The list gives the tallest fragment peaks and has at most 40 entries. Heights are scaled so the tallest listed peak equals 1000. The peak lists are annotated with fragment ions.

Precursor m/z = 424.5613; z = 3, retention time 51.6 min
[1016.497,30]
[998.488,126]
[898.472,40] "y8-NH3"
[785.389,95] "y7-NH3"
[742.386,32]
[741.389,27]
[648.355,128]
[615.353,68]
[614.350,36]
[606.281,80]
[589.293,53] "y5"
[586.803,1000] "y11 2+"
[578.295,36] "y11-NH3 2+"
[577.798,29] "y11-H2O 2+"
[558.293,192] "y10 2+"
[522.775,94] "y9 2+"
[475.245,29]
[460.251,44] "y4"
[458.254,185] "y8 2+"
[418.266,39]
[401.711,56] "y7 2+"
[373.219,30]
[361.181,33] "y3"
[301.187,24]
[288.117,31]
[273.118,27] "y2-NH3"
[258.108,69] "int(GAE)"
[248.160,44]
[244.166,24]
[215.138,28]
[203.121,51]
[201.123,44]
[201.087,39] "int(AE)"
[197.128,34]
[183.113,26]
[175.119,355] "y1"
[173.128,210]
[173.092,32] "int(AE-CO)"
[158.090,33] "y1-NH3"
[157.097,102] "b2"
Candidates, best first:
* VGAELGREVADR	0.99
Theoretical neutral mass: 1270.6630 Da
Precursor error: -0.7 ppm
Bond coverage: 9 of 11
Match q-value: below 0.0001
Source protein: Homocysteine S-methyltransferase family protein (SPO1884, Q5LS84)
Protein positions: 89-100
Organism: Ruegeria pomeroyi
Residues whose order the peaks leave open: G6-R7, A10-D11

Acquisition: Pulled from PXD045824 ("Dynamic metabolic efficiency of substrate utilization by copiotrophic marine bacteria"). Organisms in this study: Alteromonas macleodii and Ruegeria pomeroyi DSS-3. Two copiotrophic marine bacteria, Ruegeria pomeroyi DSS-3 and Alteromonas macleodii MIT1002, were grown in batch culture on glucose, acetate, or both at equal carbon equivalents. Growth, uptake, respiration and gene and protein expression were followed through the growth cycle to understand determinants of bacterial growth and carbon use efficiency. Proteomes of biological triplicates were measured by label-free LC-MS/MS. Sample conditions: strain: DSS-3; material: cells; medium: acetate. The protein sample was treated with trypsin for digestion. What were the spectra measured on? Orbitrap Fusion.